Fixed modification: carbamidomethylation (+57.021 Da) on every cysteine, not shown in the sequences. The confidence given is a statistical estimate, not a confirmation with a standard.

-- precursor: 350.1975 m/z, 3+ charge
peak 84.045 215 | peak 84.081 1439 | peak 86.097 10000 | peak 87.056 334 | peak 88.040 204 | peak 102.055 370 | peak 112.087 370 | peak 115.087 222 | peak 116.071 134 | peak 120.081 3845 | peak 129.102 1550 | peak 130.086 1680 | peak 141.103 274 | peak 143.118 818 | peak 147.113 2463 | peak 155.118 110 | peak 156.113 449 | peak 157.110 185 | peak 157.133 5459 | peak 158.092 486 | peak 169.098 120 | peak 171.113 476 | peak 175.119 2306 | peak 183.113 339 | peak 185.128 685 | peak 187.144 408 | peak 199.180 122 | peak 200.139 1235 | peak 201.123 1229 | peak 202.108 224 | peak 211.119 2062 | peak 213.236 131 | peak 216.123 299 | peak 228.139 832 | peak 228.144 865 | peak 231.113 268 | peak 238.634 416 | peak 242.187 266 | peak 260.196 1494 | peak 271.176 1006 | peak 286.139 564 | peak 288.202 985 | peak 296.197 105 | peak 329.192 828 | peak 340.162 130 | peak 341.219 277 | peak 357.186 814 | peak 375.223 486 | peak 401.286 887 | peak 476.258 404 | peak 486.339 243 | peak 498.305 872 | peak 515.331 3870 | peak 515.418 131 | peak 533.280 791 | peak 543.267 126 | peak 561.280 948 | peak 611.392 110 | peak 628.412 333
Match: AREFGLDIK, 0.99
Modifications: none | Calculated mass: 1047.5713 Da | Error: -0.6 ppm | Share of listed intensity explained: 56% | Cleavages seen: 6 of 8 | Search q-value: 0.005 | Order not shown by the fragments: A1-R2, F4-G5
Assigned peaks:
147.11 y1
260.20 y2
375.22 y3
228.14 b2
357.19 b3
561.28 b5
129.10 y1-H2O
130.09 y1-NH3
242.19 y2-H2O
211.12 b2-NH3
340.16 b3-NH3
543.27 b5-H2O
329.19 a3
533.28 a5
143.12 internal GL-CO
171.11 internal GL
286.14 internal GLD
84.05 imm E-H2O
84.08 imm K-NH3
86.10 imm L/I
88.04 imm D
102.06 imm E
112.09 imm R-NH3
120.08 imm F

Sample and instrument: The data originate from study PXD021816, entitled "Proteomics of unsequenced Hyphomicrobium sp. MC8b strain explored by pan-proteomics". Organism(s): Hyphomicrobium sp. MC8b. Sample conditions: strain: MC8b; material: cells; medium: mineral minimal medium; time: exponential phase; genome: PRJEB40967. Proteins were proteolysed with trypsin. Spectra from Q Exactive HF.